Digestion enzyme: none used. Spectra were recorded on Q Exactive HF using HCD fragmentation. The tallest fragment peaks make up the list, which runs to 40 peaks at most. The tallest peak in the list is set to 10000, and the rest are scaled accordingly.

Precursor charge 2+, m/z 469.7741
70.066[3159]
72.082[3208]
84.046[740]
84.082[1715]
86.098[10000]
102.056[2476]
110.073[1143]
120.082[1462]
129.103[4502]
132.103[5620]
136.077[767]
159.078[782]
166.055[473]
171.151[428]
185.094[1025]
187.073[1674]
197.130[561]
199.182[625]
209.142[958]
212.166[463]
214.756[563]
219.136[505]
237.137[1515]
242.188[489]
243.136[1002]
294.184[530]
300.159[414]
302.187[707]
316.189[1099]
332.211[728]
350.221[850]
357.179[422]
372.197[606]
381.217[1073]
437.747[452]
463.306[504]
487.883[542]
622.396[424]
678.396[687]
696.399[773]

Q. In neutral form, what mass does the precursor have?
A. The calculation (m/z − 1.00728) × 2 returns 937.534 Da.

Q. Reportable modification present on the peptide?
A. No, there is none to report.

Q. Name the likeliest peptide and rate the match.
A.
* HVILGTGEL	high

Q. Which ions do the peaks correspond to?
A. imm. L/I = 86.098, y1 = 132.103, imm. V = 72.082, imm. E = 102.056, internal GE = 187.073, b2 = 237.137, imm. H = 110.073, y2-H2O = 243.136, a2 = 209.142, b3 = 350.221, internal GT = 159.078, imm. E-H2O = 84.046, b3-H2O = 332.211, b6-H2O(2+) = 302.187, b7 = 678.396, b4 = 463.306, y3-H2O = 300.159